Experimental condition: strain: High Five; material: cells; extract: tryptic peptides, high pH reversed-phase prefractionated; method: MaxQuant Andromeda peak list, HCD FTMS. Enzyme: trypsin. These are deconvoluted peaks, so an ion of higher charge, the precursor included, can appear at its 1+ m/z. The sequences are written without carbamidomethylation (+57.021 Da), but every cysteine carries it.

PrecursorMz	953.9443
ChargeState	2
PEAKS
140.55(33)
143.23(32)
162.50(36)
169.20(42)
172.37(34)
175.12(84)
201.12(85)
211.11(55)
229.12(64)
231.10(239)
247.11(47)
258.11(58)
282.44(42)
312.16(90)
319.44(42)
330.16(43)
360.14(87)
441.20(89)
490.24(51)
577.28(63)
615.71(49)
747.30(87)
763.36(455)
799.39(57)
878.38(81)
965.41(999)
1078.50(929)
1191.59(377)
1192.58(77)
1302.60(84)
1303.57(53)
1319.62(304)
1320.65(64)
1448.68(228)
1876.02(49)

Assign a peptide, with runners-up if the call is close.
EVTEEQLISDWSWER (0.99)

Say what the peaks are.
175.12 y1, 201.12 a2, 211.11 b2-18, 229.12 b2, 231.10 int TE, 258.11 int EQ, 312.16 b3-18, 330.16 b3, 360.14 int TEE, 441.20 b4-18, 490.24 y3, 577.28 y4, 763.36 y5, 878.38 y6, 965.41 y7, 1078.50 y8, 1191.59 y9, 1302.60 y10-17, 1319.62 y10, 1448.68 y11

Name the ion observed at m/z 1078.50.
m/z 1078.50 is y8: the last 8 residues (ISDWSWER), charge 1+.